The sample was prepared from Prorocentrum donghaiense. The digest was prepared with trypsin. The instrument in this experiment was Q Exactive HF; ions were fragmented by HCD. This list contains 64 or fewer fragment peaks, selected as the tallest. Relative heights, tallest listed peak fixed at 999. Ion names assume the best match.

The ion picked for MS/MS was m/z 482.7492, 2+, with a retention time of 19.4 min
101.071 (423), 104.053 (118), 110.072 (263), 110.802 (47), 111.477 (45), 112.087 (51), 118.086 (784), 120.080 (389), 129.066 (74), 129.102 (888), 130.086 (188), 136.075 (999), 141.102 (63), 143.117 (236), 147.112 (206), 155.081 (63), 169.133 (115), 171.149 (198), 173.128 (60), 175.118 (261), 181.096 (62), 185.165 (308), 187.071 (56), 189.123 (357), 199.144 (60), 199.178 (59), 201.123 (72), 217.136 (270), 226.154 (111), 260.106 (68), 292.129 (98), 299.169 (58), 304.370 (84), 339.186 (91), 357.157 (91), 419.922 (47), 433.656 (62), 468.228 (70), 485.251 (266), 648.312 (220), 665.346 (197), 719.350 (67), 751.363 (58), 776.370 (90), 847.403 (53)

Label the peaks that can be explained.
118.086,y1
189.123,y2
226.154,b2
485.251,b4
648.312,b5
776.370,b6
847.403,b7
299.169,y3-H2O
339.186,b3-H2O
468.228,b4-NH3
357.157,internal-PMQ
101.071,immonium Q
104.053,immonium M
136.075,immonium Y

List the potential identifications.
* KPMQYQAV	almost certain

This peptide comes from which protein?
DNA-directed RNA polymerases I, II, and III subunit RPABC4 (PCOR1329_LOCUS4418, A0ABN9PV20, Prorocentrum cordatum), residues 63 to 70.